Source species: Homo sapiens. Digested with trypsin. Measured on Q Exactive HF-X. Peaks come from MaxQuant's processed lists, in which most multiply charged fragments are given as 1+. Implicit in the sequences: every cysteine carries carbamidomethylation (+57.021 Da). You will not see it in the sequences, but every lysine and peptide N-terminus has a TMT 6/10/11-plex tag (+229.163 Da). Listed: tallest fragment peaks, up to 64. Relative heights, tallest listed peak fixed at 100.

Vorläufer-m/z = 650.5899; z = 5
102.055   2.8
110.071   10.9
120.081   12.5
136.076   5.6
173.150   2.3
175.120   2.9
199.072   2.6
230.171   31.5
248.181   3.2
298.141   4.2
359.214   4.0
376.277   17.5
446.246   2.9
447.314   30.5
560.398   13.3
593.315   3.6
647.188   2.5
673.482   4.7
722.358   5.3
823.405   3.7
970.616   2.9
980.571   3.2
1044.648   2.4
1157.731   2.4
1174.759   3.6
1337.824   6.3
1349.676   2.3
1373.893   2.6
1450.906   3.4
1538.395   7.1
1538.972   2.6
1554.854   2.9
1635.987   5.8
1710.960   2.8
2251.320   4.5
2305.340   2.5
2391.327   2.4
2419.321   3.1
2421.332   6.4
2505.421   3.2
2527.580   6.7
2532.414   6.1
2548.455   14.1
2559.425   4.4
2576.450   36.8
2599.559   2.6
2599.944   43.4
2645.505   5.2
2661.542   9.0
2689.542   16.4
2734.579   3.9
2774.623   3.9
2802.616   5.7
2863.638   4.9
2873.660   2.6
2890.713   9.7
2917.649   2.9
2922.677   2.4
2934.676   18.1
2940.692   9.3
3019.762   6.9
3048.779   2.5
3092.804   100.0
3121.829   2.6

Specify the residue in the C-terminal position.
The residue is lysine (K).

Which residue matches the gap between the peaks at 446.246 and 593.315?
The step is 147.069; phenylalanine (F) has residue mass 147.068 and matches it.

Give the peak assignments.
  376.28 y1 +K
  447.31 y2 +A
  560.40 y3 +I
  673.48 y4 +L
  970.62 y7 +PAE
  1538.97 y10 +PNK
  2527.58 y16
  2890.71 y19 +SFE
  359.21 b1 +E
  446.25 b2 +S
  593.32 b3 +F
  722.36 b4 +E
  823.41 b5 +T
  1554.85 b9
  1710.96 b10 +R
  2576.45 b16
  2689.54 b17 +L
  2802.62 b18 +I
  2873.66 b19 +A
  2559.43 b16-NH3
  2548.46 a16
  2661.54 a17
  2774.62 a18
  647.19 precursor-NH3^5+
  298.14 int PAE
  102.06 E immonium
  120.08 F immonium
  230.17 intact tag

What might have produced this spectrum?
ESFETFINKRPNKPAELIAK
Probability correct: 99%

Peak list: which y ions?
y1, y2, y3, y4, y7, y10, y16 and y19.

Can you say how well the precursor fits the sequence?
The expected m/z is 650.5894, making the error +0.8 ppm.

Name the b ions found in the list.
b1, b2, b3, b4, b5, b9, b10, b16, b17, b18 and b19.